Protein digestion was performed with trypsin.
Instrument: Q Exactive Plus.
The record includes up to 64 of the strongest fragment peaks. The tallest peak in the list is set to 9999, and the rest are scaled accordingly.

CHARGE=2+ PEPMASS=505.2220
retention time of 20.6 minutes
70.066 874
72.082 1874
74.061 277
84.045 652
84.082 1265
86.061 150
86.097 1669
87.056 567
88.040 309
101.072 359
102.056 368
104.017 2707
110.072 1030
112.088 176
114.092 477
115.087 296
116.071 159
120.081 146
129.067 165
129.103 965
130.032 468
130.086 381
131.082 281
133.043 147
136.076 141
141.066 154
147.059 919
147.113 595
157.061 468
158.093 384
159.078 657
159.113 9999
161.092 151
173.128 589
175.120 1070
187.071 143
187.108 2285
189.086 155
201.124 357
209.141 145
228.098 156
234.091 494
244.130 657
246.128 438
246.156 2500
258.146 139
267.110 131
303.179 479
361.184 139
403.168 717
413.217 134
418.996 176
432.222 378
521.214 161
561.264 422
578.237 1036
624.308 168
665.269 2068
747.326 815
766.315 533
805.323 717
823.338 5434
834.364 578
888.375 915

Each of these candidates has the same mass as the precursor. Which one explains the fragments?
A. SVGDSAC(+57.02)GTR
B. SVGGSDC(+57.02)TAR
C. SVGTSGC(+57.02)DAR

Answer: C (SVGTSGC(+57.02)DAR).

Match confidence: almost certain
Ions assigned:
m/z 175.120: y1 +R
m/z 246.156: y2 +A
m/z 361.184: y3 +D
m/z 521.214: y4 +C(+57.02)
m/z 578.237: y5 +G
m/z 665.269: y6 +S
m/z 766.315: y7 +T
m/z 823.338: y8 +G
m/z 187.108: b2 +SV
m/z 244.130: b3 +G
m/z 158.093: y1-NH3
m/z 805.323: y8-H2O
m/z 403.168: y8-H2O++
m/z 159.113: a2
m/z 131.082: internal GT-CO
m/z 141.066: internal GT-H2O
m/z 159.078: internal GT
m/z 161.092: internal TS-CO
m/z 187.071: internal DA
m/z 189.086: internal TS
m/z 258.146: internal VGT
m/z 72.082: immonium V
m/z 74.061: immonium T
m/z 88.040: immonium D
m/z 112.088: immonium R-NH3
m/z 133.043: immonium C(cam)